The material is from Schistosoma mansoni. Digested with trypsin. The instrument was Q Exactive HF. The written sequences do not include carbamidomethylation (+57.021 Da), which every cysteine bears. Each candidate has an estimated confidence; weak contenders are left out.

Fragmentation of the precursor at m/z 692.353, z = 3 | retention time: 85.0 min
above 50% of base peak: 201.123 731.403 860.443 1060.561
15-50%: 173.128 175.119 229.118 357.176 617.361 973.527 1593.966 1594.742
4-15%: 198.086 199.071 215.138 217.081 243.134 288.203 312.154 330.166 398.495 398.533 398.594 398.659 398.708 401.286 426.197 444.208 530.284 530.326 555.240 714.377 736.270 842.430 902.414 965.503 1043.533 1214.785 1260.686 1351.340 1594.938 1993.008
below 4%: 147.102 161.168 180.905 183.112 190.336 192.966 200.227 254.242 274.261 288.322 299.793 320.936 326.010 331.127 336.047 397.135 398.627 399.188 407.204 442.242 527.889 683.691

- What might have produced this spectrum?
  1) DLQSEIESLSLENSELIR | firm

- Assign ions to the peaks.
  860.443 -> y7+, 1060.561 -> y9+, 731.403 -> y6+, 201.123 -> a2+, 973.527 -> y8+, 175.119 -> y1+, 617.361 -> y5+, 357.176 -> b3+, 229.118 -> b2+, 401.286 -> y3+, 1260.686 -> y11+, 243.134 -> int EI, 330.166 -> int SEI, 288.203 -> y2+, 714.377 -> y6-NH3+, 444.208 -> b4+, 530.326 -> y4+, 555.240 -> b5-H2O+, 1043.533 -> y9-NH3+, 312.154 -> int SEI-H2O, 215.138 -> int EI-CO, 842.430 -> y7-H2O+, 902.414 -> b8+, 426.197 -> b4-H2O+, 199.071 -> int SE-H2O, 217.081 -> int SE, 331.127 -> int ENS

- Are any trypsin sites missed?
  None were missed.

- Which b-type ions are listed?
  b2, b3, b4 and b8.

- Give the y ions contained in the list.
  y1, y2, y3, y4, y5, y6, y7, y8, y9 and y11.